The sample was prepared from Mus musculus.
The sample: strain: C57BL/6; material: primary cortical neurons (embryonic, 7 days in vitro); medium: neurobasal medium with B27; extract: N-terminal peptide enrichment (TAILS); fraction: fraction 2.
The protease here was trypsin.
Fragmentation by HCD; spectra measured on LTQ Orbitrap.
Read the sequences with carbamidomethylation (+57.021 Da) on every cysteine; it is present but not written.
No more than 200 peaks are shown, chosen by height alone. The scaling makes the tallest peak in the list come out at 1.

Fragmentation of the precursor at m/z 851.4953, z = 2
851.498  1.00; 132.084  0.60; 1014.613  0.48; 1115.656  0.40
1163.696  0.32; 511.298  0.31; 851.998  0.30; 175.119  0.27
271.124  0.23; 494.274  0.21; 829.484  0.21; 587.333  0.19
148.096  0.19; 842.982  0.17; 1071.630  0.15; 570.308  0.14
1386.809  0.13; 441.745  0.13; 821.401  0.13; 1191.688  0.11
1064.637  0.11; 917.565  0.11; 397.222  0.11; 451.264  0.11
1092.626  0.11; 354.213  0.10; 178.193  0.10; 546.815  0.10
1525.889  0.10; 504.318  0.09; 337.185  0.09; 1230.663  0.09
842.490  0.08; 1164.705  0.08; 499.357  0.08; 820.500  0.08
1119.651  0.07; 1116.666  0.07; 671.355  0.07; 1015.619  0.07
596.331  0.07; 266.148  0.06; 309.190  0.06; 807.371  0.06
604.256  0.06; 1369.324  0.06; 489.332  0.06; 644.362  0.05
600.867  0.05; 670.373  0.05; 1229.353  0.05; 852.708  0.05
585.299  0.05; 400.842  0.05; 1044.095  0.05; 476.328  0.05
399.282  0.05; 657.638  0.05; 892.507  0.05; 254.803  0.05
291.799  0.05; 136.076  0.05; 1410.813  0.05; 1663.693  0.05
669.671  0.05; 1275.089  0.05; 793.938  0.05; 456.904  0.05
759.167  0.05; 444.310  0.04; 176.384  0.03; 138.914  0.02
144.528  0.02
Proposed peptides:
- MR[Dimethyl]K[Dimethyl]DTPPPLVPPAAR (strong)
PTMs: dimethylation on R2 and dimethylation on K3
Error: +0.0 ppm
Backbone bonds with an ion: 8 of 14
Neutral mass: 1700.976 Da
Matched peaks: 175.119 [y1], 266.148 [internal-PPA], 337.185 [internal-PPAA], 397.222 [y4-NH3], 441.745 [b7^2+], 444.310 [a3], 494.274 [y5-NH3], 504.318 [internal-PPPLV], 511.298 [y5], 546.815 [b9^2+], 570.308 [b4-NH3], 587.333 [b4], 670.373 [b5-H2O], 671.355 [b5-NH3], 820.500 [y8], 842.490 [precursor-H2O^2+], 842.982 [precursor-NH3^2+], 851.498 [precursor^2+], 851.998 [precursor^2+ M+1], 917.565 [y9], 1014.613 [y10], 1015.619 [y10 M+1], 1092.626 [b9], 1115.656 [y11], 1116.666 [y11 M+1], 1163.696 [a10], 1164.705 [a10 M+1], 1191.688 [b10], 1386.809 [y13]